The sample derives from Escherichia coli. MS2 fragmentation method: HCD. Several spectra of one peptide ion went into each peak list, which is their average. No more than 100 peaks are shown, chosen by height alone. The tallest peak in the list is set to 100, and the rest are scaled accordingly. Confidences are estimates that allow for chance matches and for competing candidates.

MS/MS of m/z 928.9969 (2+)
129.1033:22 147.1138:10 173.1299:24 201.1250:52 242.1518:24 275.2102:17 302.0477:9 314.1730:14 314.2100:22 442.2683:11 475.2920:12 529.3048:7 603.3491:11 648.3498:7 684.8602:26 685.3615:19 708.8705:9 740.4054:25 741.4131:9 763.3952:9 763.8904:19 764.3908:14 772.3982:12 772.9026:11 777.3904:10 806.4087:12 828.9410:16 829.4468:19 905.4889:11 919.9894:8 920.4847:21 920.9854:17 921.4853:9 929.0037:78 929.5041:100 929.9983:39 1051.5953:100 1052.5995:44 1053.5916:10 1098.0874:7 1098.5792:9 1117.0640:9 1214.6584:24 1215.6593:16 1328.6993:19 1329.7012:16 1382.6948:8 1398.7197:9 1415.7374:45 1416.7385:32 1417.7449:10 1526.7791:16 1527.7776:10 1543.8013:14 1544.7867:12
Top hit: SLIQSNYPTLHQAEKK
Assignment confidence: high, 99%
Modifications: none
Calculated monoisotopic mass: 1855.9792 Da
Intensity explained: 89%
Residues whose order the peaks leave open: S1-L2, P8-L10, A13-E14
Fragment matches: 1051.5953 (y9) | 929.5041 (precursor^2 iso1) | 929.0037 (precursor^2) | 201.1250 (b2) | 1415.7374 (y12) | 1052.5995 (y9 iso1) | 929.9983 (precursor^2 iso2) | 1416.7385 (y12 iso1) | 740.4054 (y6) | 173.1299 (a2) | 1214.6584 (y10) | 242.1518 (int(IQ)) | 129.1033 (y1-H2O) | 314.2100 (b3) | 920.4847 (precursor-NH3^2) | 829.4468 (y14^2 iso1) | 1328.6993 (y11) | 763.8904 (y13-NH3^2) | 920.9854 (precursor-NH3^2 iso1) | 275.2102 (y2) | 828.9410 (y14^2) | 1215.6593 (y10 iso1) | 1329.7012 (y11 iso1) | 1526.7791 (y13-NH3) | 1543.8013 (y13) | 764.3908 (y13-NH3^2 iso1) | 1544.7867 (y13 iso1) | 806.4087 (b7) | 475.2920 (y4) | 772.3982 (y13^2) | 603.3491 (y5) | 772.9026 (y13^2 iso1) | 442.2683 (b4) | 1527.7776 (y13-NH3 iso1) | 147.1138 (y1) | 1053.5916 (y9 iso2) | 1417.7449 (y12 iso2) | 921.4853 (precursor-NH3^2 iso2) | 763.3952 (y13-H2O^2) | 1398.7197 (y12-NH3) | 741.4131 (y6 iso1) | 919.9894 (precursor-H2O^2) | 1382.6948 (b12) | 529.3048 (b5) | 648.3498 (int(PTLHQA))